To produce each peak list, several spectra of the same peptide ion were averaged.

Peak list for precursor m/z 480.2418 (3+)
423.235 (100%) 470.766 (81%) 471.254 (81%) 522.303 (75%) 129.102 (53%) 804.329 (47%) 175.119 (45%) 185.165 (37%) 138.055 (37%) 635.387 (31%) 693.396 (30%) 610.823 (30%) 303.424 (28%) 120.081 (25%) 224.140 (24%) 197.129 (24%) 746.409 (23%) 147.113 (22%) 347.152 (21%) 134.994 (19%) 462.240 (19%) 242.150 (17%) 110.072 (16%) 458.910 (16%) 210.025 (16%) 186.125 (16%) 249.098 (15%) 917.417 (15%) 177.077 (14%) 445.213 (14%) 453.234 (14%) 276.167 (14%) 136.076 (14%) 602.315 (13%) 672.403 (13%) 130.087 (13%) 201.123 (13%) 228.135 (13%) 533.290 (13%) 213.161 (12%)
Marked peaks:
175.12  y1 +R
276.17  y2 +T
423.24  y3 +F
522.30  y4 +V
635.39  y5 +L
610.82  y10 2+
804.33  b7
917.42  b8 +L
602.32  y10-NH3 2+
458.91  precursor-CH4SO 3+
120.08  imm(F)
Best hit: AM[+15.9949]ERDGQLVFTR [99%]
PTMs: oxidation on M2; Intensity explained: 37%; Bonds covered: 6 of 11; Source protein: Ribonuclease R (rnr, P21499); Residues: 61-72; Taxon: Escherichia coli; Order not shown by the fragments: A1-M2, E3-Q7

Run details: The material is from Escherichia coli. Acquired with HCD fragmentation.